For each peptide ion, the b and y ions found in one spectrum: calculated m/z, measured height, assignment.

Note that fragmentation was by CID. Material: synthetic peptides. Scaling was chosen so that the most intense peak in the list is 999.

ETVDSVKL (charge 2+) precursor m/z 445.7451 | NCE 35
132.102(178) y1
231.098(33) b2
260.197(999) y2
330.700(111) y6++
359.265(178) y3
380.198(33) b7++
381.224(44) y7++
561.324(422) y5
631.293(44) b6
660.393(133) y6
759.388(78) b7

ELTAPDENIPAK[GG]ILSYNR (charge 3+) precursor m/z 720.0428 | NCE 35
226.616(10) y3++
243.134(30) b2
326.674(140) y5++
344.182(20) b3
415.219(30) b4
452.225(90) y3
504.285(30) y7++
539.257(230) y4
539.804(80) y8++
588.330(230) y9++
627.298(10) b6
644.872(30) y10++
652.341(160) y5
697.352(20) b12++
701.894(100) y11++
765.425(60) y6
766.415(50) y12++
810.436(20) b14++
823.928(40) y13++
853.952(10) b15++
870.384(10) b8
872.455(999) y14++
907.973(230) y15++
958.497(400) y16++
983.468(40) b9
1015.039(10) y17++
1175.653(30) y9

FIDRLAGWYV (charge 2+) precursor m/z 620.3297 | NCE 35
261.160(30) b2
281.150(390) y2
376.187(20) b3
432.740(30) y7++
467.229(40) y3
480.259(100) b8++
490.253(20) y8++
524.250(110) y4
532.288(50) b4
561.790(769) b9++
595.287(50) y5
645.372(80) b5
708.372(20) y6
716.409(320) b6
773.430(80) b7
864.473(30) y7
959.510(999) b8
979.500(100) y8
1122.573(90) b9

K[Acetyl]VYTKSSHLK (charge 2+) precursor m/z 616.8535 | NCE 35
260.197(90) y2
270.181(270) b2
286.164(30) y5++
350.211(10) y6++
375.213(30) b6++
397.256(60) y3
400.735(10) y7++
433.245(190) b3
482.267(130) y8++
484.288(50) y4
487.259(400) b8++
531.801(100) y9++
534.292(50) b4
543.801(859) b9++
571.320(250) y5
662.387(70) b5
699.415(150) y6
749.419(60) b6
800.462(390) y7
836.451(80) b7
963.526(999) y8
973.510(380) b8
1086.594(440) b9